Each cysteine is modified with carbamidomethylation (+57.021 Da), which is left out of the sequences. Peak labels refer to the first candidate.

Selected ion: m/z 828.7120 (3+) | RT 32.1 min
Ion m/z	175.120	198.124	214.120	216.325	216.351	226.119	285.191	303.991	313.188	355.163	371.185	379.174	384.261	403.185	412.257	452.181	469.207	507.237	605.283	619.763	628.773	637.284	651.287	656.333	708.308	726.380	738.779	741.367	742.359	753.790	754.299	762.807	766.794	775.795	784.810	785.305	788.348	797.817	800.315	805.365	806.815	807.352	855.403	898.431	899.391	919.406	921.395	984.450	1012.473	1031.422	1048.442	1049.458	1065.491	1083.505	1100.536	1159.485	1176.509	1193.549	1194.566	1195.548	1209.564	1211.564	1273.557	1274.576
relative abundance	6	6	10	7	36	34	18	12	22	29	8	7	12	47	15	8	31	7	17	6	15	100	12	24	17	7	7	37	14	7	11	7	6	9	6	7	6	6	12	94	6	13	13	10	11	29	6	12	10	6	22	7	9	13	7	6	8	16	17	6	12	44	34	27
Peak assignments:
mz,ion
175.120,y1+
379.174,y3+
507.237,y4+
651.287,y6+
708.308,y7+
805.365,y8+
403.185,y8++
919.406,y9+
1048.442,y10+
1176.509,y11+
1273.557,y12+
637.284,y12++
214.120,b3+
313.188,b4+
412.257,b5+
726.380,b8+
898.431,b10+
1012.473,b12+
1083.505,b13+
1211.564,b14+
741.367,y8-CH4SO+
788.348,y8-NH3+
371.185,y8-CH4SO++
855.403,y9-CH4SO+
984.450,y10-CH4SO+
1031.422,y10-NH3+
1159.485,y11-NH3+
1209.564,y12-CH4SO+
605.283,y12-CH4SO++
628.773,y12-NH3++
1065.491,b13-H2O+
1193.549,b14-H2O+
285.191,a4+
384.261,a5+
198.124,internal QP-CO
226.119,internal QP
355.163,internal PQE
469.207,internal PQEN
Best match: GVGVVGEQGDGGAQPQENPGGSQGM[Oxidation]R (confident)
Modifications: oxidation on M25
Monoisotopic mass: 2483.1095 Da
Mass error: +1.9 ppm
Explained intensity: 74%
Cleavages seen: 17 of 25
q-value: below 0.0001
Protein match: Fetal and adult testis-expressed transcript protein homolog (FATE1, Q95LA0)
Residues: 82-107

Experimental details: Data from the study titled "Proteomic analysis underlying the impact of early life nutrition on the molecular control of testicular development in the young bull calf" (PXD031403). Sample organism: Bos taurus. Proteolysis was carried out with trypsin. Mass spectrometer Q Exactive, fragmentation HCD.